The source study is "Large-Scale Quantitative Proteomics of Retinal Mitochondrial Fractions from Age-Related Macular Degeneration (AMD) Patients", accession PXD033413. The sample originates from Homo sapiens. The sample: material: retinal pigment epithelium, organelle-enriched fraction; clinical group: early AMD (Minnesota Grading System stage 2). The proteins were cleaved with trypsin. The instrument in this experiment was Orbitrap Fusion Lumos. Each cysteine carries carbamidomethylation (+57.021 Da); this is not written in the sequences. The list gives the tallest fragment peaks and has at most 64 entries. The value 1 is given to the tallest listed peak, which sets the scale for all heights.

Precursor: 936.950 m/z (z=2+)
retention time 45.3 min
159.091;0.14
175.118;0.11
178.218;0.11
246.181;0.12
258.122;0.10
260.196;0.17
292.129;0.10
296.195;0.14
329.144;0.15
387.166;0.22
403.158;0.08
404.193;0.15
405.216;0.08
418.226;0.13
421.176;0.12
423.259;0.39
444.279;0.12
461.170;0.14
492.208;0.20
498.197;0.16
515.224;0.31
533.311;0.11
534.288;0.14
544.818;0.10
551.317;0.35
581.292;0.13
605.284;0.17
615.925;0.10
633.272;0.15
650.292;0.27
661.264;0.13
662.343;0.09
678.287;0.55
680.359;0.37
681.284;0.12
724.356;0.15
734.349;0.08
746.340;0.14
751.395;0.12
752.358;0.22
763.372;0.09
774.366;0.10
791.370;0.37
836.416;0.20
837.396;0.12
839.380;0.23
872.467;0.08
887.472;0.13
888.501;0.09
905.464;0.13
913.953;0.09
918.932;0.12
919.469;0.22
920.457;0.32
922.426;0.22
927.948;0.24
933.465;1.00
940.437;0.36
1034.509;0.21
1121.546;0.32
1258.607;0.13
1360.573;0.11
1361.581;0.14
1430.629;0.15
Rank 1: LSLEGDHSTPPSAYGS(fo)VK (high)
Share of listed intensity explained: 33%
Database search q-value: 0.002
Assigned peaks:
mz,ion
246.18,y2
418.23,y4
581.29,y5
836.42,y8
933.47,y9
1034.51,y10
1121.55,y11
1258.61,y12
752.36,b7
839.38,b8
940.44,b9
296.20,b3-H2O
734.35,b7-H2O
922.43,b9-H2O
724.36,a7
927.95,precursor-H2O(2+)
292.13,int(AYG)